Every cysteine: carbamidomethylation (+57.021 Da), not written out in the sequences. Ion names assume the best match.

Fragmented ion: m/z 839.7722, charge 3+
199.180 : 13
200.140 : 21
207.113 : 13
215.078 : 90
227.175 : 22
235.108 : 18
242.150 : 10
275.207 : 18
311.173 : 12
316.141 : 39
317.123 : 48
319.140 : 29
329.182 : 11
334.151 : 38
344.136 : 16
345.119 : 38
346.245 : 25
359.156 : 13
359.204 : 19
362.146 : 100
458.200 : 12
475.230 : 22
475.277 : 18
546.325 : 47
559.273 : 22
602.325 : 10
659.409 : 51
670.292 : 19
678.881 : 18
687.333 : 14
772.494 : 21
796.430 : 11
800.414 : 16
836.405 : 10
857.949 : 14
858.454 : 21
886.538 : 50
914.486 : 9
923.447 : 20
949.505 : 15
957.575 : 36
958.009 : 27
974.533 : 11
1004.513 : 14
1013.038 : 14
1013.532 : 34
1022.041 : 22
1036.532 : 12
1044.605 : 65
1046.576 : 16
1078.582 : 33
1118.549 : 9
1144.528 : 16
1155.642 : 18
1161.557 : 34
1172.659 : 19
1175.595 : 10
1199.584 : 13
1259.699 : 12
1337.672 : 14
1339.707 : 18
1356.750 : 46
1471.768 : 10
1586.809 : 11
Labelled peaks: 362.146 -> b3; 215.078 -> b2; 1044.605 -> y10; 659.409 -> y6; 886.538 -> y8; 546.325 -> y5; 1356.750 -> y13; 345.119 -> b3-17; 334.151 -> a3; 957.575 -> y9; 1161.557 -> b10; 1013.532 -> y19-17^2; 1078.582 -> y20^2; 958.009 -> y18^2; 346.245 -> y3; 475.230 -> b4; 1022.041 -> y19^2; 227.175 -> internal LL; 772.494 -> y7; 200.140 -> internal AK; 858.454 -> y16^2 isotope; 1172.659 -> y11; 275.207 -> y2; 1155.642 -> y11-17; 678.881 -> y13^2; 1144.528 -> b10-17; 344.136 -> b3-18; 949.505 -> y18-17^2; 857.949 -> y16^2; 1013.038 -> y19-18^2; 199.180 -> internal LL-28; 359.156 -> internal KDD; 458.200 -> b4-17; 311.173 -> internal IQS-18; 1259.699 -> y12; 329.182 -> internal IQS; 1586.809 -> y15; 242.150 -> internal IQ; 1471.768 -> y14; 914.486 -> y17^2
Peptide matches:
1. [Carbamyl]-NGFIQSLKDDPSQSANLLAEAKK | probable
Modifications: carbamylation on the N-terminus; Formula: C108H177N31O38; Theoretical neutral mass: 2516.2871 Da; Mass error: +3.1 ppm; Cleavages seen: 19 of 22; Protein match: Immunoglobulin G-binding protein A (spa, P38507); Organism: Staphylococcus aureus

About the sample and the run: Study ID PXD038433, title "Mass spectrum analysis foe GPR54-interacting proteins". Taxon: Mus musculus. Recorded for this sample: strain: RAW264.7; material: macrophage cell line whole-cell lysate; time: 20 minutes; extract: anti-Gpr54 immunoprecipitation, on-bead tryptic digest. Enzyme used for proteolysis: trypsin. Instrument: Q Exactive (fragmentation by HCD).